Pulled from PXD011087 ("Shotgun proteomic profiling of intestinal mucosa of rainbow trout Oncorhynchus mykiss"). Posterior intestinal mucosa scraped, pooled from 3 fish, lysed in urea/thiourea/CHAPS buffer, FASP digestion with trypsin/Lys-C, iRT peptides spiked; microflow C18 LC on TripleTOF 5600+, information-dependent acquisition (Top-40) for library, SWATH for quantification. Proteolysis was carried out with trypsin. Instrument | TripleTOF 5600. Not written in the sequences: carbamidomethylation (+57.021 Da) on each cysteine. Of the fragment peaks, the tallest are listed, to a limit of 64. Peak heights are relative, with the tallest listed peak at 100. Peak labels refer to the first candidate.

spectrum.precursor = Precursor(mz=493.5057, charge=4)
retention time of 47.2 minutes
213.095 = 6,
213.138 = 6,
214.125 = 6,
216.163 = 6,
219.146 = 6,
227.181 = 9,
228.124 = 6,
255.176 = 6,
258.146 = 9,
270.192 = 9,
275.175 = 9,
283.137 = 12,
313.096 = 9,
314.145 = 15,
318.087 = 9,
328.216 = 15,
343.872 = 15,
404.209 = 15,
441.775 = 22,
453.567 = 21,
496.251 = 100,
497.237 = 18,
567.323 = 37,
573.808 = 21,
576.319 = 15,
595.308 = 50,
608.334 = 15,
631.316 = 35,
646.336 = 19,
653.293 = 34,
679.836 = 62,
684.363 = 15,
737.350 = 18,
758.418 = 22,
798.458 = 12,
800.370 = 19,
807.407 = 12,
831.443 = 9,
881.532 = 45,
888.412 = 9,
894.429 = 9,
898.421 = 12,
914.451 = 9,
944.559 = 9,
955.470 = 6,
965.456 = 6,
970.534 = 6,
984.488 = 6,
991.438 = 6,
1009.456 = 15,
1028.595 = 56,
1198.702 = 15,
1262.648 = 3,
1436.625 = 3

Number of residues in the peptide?
Its length is 17 residues.

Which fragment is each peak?
y2-NH3	258.15
int LR	270.19
y2	275.18
y3	404.21
y12+++	453.57
b4-H2O	496.25
b4-NH3	497.24
y10++	573.81
y15+++	576.32
y11++	631.32
y5	646.34
y12++	679.84
b7-H2O	807.41
y7	831.44
b8-H2O	894.43
y8	944.56
b9-H2O	1009.46

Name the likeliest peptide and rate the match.
EDLRVPDSDLGKEIEQK
Estimated confidence: 99%